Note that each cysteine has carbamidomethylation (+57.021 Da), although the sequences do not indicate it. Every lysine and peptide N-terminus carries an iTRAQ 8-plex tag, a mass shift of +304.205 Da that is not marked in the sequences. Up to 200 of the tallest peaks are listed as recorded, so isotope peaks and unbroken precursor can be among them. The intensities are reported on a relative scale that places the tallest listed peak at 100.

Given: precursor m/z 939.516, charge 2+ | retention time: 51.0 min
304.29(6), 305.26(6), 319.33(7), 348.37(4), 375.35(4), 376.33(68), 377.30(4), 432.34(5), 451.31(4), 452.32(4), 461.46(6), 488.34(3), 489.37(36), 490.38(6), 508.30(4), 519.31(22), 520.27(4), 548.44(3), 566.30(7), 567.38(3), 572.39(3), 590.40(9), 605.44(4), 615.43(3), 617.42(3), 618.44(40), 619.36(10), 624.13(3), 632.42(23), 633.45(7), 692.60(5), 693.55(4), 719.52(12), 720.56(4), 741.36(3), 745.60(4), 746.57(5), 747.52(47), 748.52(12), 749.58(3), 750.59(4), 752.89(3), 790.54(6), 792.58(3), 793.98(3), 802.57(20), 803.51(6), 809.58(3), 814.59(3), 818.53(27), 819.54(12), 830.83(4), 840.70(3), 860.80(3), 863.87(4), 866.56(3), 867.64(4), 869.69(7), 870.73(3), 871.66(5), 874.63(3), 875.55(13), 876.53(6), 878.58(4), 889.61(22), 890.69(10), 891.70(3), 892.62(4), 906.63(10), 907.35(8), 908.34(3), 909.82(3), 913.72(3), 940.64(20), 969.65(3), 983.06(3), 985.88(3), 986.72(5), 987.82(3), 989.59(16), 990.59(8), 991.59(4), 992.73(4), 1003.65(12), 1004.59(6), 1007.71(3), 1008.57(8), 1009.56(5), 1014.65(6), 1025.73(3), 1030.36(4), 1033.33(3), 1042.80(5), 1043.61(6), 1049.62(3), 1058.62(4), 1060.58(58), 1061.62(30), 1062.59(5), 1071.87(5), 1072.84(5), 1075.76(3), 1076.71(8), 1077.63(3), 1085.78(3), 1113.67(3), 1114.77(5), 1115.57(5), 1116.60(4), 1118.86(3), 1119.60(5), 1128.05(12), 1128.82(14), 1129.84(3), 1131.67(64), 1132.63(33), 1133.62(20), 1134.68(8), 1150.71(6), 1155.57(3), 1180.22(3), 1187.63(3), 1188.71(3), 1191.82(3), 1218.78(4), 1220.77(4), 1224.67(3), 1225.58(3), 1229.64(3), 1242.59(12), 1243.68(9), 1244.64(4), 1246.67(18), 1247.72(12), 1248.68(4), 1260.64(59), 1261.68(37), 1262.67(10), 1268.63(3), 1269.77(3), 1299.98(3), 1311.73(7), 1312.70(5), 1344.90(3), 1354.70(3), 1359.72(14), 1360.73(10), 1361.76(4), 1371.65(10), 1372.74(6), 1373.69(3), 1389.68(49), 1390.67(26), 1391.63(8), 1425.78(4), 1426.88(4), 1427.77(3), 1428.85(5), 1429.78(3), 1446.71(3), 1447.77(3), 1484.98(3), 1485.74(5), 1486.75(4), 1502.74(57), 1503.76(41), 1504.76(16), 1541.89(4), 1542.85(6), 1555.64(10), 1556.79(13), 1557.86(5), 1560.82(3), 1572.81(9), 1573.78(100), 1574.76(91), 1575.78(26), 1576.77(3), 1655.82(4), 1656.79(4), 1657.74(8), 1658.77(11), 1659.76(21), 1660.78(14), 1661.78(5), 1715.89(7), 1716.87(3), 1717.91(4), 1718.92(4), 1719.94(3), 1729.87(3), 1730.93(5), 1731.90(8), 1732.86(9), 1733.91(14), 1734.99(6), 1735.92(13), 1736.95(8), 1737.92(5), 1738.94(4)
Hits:
1. ALEEAGNSGILSLSGR (99%)
Mods: only the fixed ones; Bond coverage: 12 of 15; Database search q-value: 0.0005; Protein match: Leucine rich repeats and calponin homology domain containing 2 (Lrch2, A0ABK0LZI9); Location: 91-106; Observed mass: 1877.017 Da; Order taken from the database: L13-R16
Peak labels:
a1	348.37
b1	376.33
b1 13C	377.30
y4	432.34
a2	461.46
b2	489.37
b2 13C	490.38
y5	519.31
y5 13C	520.27
a3	590.40
y6-NH3	615.43
b3	618.44
b3 13C	619.36
y6	632.42
y6 13C	633.45
a4	719.52
y7	745.60
b4	747.52
b4 13C	748.52
a5	790.54
y8	802.57
y8 13C	803.51
b5	818.53
b5 13C	819.54
b6	875.55
b6 13C	876.53
y9	889.61
y9 13C	890.69
b7	989.59
b7 13C	990.59
y10	1003.65
y10 13C	1004.59
y11-NH3	1043.61
b8-H2O	1058.62
y11	1060.58
y11 13C	1061.62
b8	1076.71
b8 13C	1077.63
y12-H2O	1113.67
b9-H2O	1115.57
y12	1131.67
y12 13C	1132.63
b10-NH3	1229.64
b10	1246.67
b10 13C	1247.72
y13	1260.64
y13 13C	1261.68
b11	1359.72
b11 13C	1360.73
y14-H2O	1371.65
y14	1389.68
y14 13C	1390.67
b12-H2O	1428.85
y15	1502.74
y15 13C	1503.76
b13-H2O	1541.89
b13-NH3	1542.85

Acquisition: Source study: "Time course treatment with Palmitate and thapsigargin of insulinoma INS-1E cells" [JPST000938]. In terms of species, the sample is from Rattus rattus. Conditions of this sample: material: INS-1E insulinoma cells; strain: INS-1E. The sample was digested using trypsin. Note that the data were acquired on LTQ Orbitrap Velos with CID fragmentation. Fragment tolerance: 0.5 m/z.